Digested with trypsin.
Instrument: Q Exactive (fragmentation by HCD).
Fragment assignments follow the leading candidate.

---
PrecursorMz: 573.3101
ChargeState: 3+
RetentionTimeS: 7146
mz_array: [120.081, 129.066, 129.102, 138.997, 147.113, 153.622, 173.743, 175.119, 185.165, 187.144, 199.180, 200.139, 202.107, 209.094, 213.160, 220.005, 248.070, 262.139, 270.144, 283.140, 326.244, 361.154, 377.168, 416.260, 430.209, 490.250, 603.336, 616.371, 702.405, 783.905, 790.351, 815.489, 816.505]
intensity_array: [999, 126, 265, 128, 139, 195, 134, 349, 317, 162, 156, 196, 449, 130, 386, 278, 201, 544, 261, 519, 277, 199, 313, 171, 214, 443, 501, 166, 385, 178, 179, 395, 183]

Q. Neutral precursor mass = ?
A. Take the m/z, subtract 1.00728, multiply what remains by 3, and you get 1716.908 Da.

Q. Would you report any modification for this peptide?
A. The answer is yes: carbamidomethylation on C2.

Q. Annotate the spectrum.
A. y1 +K = 147.113; y2 +D = 262.139; y3 +D = 377.168; y4 +I = 490.250; y5 +I = 603.336; y6 +V = 702.405; y7 +I = 815.489; b2 +SC(+57.02) = 248.070; b3 +L = 361.154; b7 = 790.351; y1-H2O = 129.102; int IV-CO = 185.165; int IV = 213.160; int PGQ = 283.140; int IIV = 326.244; int PGQF = 430.209; imm F = 120.081

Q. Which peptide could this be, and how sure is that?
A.
#1 SC(+57.02)LPGQFIIVIIDDK, 0.99